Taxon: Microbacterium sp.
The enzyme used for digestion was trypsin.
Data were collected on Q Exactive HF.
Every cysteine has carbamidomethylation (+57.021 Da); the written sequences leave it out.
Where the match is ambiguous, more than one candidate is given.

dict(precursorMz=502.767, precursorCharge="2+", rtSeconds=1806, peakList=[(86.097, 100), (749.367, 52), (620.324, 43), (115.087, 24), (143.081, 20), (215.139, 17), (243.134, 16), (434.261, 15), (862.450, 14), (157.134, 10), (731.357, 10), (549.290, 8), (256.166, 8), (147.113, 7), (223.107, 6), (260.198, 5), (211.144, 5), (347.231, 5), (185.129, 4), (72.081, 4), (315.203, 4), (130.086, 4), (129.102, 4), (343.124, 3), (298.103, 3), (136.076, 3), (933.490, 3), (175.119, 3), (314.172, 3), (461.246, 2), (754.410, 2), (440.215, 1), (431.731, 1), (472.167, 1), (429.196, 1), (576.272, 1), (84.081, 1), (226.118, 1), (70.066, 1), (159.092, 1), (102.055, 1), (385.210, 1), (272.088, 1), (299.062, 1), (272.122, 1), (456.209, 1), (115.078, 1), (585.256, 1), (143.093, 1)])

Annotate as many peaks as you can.
84.08 -> imm K-17, 86.10 -> imm L/I, 102.06 -> imm E, 115.09 -> a2, 129.10 -> y1-18, 130.09 -> y1-17, 143.08 -> b2, 147.11 -> y1, 157.13 -> int(AI-28), 185.13 -> int(AI), 215.14 -> int(IE-28), 243.13 -> int(IE), 256.17 -> b3, 260.20 -> y2, 314.17 -> int(AIE), 347.23 -> y3, 385.21 -> b4, 429.20 -> int(IEAD), 431.73 -> y8(2+), 434.26 -> y4, 549.29 -> y5, 620.32 -> y6, 731.36 -> y7-18, 749.37 -> y7, 862.45 -> y8, 933.49 -> y9

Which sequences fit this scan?
AAIEADSSLK [99%]

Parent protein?
Translation initiation factor IF-2 (infB, A0AAJ5SH03, Microbacterium maritypicum), residues 49 to 58.